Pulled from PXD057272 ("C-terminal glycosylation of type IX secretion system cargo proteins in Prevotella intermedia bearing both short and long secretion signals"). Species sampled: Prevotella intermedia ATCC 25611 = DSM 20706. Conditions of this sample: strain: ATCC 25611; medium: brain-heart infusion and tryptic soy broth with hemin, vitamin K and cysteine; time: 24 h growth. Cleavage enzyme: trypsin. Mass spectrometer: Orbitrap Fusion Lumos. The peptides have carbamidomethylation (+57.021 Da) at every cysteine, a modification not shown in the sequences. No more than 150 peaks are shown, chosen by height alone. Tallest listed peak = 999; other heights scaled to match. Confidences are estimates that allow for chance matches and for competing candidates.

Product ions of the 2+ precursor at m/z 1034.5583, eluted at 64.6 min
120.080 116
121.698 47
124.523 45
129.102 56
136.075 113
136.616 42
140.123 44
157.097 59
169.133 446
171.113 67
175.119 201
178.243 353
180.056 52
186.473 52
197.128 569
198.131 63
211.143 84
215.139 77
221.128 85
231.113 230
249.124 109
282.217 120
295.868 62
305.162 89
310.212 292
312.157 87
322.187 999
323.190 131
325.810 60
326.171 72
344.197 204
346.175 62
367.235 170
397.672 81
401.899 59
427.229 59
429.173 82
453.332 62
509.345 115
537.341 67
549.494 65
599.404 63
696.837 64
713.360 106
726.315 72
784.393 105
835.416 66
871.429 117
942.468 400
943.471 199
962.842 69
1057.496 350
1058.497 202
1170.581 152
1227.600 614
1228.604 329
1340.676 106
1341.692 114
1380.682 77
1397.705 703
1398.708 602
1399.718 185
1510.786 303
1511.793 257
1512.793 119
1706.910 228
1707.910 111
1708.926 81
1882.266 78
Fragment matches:
322.187	y2
1397.705	y13
1227.600	y11
1398.708	y13 iso1
197.128	internal PV
169.133	internal PV-CO
942.468	y8
1057.496	y9
1228.604	y11 iso1
1510.786	y14
310.212	internal LPV
1511.793	y14 iso1
231.113	b2-H2O
1706.910	y16
344.197	b3-H2O
1058.497	y9 iso1
175.119	y1
943.471	y8 iso1
1399.718	y13 iso2
367.235	internal PVIG
1170.581	y10
323.190	y2 iso1
1512.793	y14 iso2
871.429	y7
120.080	imm. F
136.075	imm. Y
1707.910	y16 iso1
249.124	b2
713.360	y5
1340.676	y12
784.393	y6
305.162	y2-NH3
221.128	a2
211.143	internal LP
1708.926	y16 iso2
1380.682	y13-NH3
215.139	internal TL
537.341	internal PVIGLG
171.113	internal IG
198.131	internal PV iso1
Best match: FTLPVIGLGIDASALYDFR
Confidence: 99%
Molecular formula: C98H150N22O27; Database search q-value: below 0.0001